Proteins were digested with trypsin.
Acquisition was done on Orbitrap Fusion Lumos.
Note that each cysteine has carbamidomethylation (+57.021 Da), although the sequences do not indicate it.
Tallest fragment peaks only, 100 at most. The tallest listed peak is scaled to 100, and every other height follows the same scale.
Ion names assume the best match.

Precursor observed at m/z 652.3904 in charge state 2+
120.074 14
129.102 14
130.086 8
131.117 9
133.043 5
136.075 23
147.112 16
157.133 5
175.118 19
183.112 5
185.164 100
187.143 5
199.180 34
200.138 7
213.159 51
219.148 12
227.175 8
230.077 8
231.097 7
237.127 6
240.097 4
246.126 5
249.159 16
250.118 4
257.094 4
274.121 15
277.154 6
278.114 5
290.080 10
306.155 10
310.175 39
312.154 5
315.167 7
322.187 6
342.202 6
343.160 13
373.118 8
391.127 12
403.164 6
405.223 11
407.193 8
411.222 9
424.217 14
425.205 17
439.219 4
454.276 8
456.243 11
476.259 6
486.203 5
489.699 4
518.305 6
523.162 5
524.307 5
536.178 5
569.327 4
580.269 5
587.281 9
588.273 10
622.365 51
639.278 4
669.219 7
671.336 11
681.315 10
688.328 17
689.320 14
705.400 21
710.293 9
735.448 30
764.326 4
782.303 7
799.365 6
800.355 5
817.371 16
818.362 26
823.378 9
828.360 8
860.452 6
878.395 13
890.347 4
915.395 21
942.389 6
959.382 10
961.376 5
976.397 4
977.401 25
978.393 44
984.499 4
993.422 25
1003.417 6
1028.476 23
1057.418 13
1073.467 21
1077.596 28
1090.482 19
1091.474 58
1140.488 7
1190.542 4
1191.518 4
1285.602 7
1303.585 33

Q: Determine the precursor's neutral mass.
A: Computed: 1302.766 Da. Method: (m/z − 1.00728) × 2.

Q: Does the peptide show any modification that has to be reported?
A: No.

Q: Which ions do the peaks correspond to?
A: y1 +K 147.112; y4 +HVA 454.276; y6 +PA 622.365; y7 +L 735.448; y10 +DNI 1077.596; b2 +LI 227.175; b3 +D 342.202; b4 +N 456.243; b5 +I 569.327; y1-H2O 129.102; y1-NH3 130.086; y2-H2O 200.138; b4-NH3 439.219; a2 199.180

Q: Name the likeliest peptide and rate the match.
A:
1. LIDNILPAHVAK | 99%

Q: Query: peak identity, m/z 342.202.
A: You are looking at b3 at m/z 342.202, which corresponds to the first 3 residues (LID), charge 1+.

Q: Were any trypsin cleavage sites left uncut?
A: Missed cleavages: none.

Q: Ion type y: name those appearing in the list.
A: y1, y4, y6, y7 and y10.

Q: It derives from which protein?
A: Guanylate cyclase domain-containing protein (g.7178, A0A1B6FVA2, Cuerna arida), residues 224 to 235.